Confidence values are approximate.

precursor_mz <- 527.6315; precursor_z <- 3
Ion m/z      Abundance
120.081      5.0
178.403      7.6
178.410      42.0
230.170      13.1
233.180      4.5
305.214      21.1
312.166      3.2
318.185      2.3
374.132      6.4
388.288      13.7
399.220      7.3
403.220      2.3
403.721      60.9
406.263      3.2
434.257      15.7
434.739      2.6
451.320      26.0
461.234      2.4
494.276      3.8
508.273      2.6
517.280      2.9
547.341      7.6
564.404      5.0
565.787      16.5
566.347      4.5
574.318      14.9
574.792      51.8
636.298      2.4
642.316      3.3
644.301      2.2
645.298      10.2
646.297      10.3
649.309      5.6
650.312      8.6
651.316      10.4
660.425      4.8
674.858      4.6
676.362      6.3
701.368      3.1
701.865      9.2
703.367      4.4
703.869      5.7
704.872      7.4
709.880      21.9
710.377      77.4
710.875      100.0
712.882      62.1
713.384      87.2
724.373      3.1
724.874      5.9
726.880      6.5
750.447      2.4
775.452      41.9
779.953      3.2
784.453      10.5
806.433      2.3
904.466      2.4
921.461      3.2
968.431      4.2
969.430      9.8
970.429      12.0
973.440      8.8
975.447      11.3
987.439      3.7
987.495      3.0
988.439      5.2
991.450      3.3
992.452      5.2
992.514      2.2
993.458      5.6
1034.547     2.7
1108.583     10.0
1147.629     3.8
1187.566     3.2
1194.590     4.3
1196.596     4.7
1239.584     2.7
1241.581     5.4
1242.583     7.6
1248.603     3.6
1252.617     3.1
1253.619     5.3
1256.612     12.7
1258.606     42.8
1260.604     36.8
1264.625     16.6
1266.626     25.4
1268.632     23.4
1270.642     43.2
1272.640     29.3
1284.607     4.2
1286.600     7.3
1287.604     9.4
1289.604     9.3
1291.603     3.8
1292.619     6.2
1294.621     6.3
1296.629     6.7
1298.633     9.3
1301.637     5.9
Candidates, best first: unidentified

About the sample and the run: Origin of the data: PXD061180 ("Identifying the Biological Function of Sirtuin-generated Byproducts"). The sample was obtained from Homo sapiens. The sample: strain: HCT116; material: cell lysate; extract: soluble fraction after 48-58 °C heat gradient; multiplexed treatments: water control, O-acetyl-ADP-ribose, ADP-ribose, nicotinamide, NAD, AMP (1 mM each). The proteins were cleaved with trypsin. Fragmentation: HCD; instrument: Orbitrap Fusion Lumos.